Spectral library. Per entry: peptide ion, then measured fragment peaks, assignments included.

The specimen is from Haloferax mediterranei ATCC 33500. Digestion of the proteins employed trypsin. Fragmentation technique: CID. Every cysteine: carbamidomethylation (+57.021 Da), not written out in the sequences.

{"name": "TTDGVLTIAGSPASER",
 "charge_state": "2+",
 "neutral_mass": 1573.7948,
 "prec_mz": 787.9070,
 "peaks": {"72.080": [22, "immonium V"], "129.099": 16, "175.117": [43, "y1"], "201.492": 23, "210.024": 15, "244.127": 15, "351.023": 12, "375.155": [15, "b4"], "446.222": [38, "a5"], "456.209": [17, "b5-H2O"], "474.217": [35, "b5"], "513.754": 14, "533.223": 14, "542.298": [22, "y11-H2O^2+"], "551.288": [13, "y11^2+"], "559.300": 19, "569.292": [15, "b6-H2O"], "579.155": 12, "587.290": 13, "624.321": 13, "646.313": [30, "y6"], "653.776": 19, "670.337": [22, "b7-H2O"], "682.397": 17, "703.336": [93, "y7"], "714.748": 13, "719.865": 12, "741.381": 22, "743.156": 23, "769.888": 20, "774.370": [100, "y8"], "778.900": [56, "p-H2O^2+"], "779.412": 16, "781.958": 14, "783.424": [25, "b8-H2O"], "807.820": 13, "887.457": [54, "y9"], "988.510": [46, "y10"], "989.497": 20, "1101.596": [39, "y11"]}}
Reliability: very strong

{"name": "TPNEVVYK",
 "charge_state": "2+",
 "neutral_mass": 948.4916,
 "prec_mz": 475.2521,
 "peaks": {"70.065": [48, "immonium P"], "72.078": [35, "immonium V"], "74.059": [14, "a1"], "84.044": [40, "immonium E-H2O"], "101.069": 35, "118.997": 18, "129.102": [13, "y1-H2O"], "130.086": [27, "y1-NH3"], "136.075": [22, "immonium Y"], "147.112": [17, "y1"], "159.077": 18, "169.059": 15, "171.110": [66, "a2"], "186.614": 21, "187.072": 19, "194.093": 18, "199.108": [25, "b2"], "212.100": 15, "247.129": 17, "295.663": 20, "310.176": [20, "y2"], "358.186": 13, "376.193": 17, "382.707": 24, "396.825": 22, "405.754": 20, "416.232": 18, "424.733": [100, "y7^2+"], "435.792": 16, "466.742": [24, "p-NH3^2+"], "466.801": 14, "467.250": 17, "469.442": 21, "479.078": 16, "636.348": 38, "637.360": [16, "y5"], "649.221": 13, "747.375": 16, "751.393": [46, "y6"], "777.374": 15}}
Reliability: very strong

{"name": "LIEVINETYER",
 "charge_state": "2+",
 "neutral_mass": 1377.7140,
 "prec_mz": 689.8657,
 "peaks": {"86.095": [84, "immonium L/I"], "89.056": 15, "102.056": [10, "immonium E"], "112.082": 8, "121.082": 10, "175.119": [18, "y1"], "199.181": [100, "a2"], "227.177": [40, "b2"], "228.166": 14, "229.121": 16, "265.100": 9, "304.154": 13, "342.202": [23, "internal-IEV"], "356.142": 10, "356.215": [51, "b3"], "427.284": 14, "437.017": 10, "454.298": 9, "455.281": [36, "b4"], "467.216": [11, "y3"], "479.091": 9, "512.263": [16, "y8^2+"], "550.266": [14, "y4-H2O"], "551.372": 13, "568.365": [10, "b5"], "569.271": 9, "581.282": 14, "611.583": 9, "623.579": 8, "628.294": 8, "648.917": 13, "680.838": 8, "681.358": [10, "p-NH3^2+"], "698.362": 9, "796.179": 7, "811.355": [21, "y6"], "812.343": 11, "924.450": [21, "y7"], "1023.486": 9, "1152.546": [45, "y9"]}}
Reliability: very strong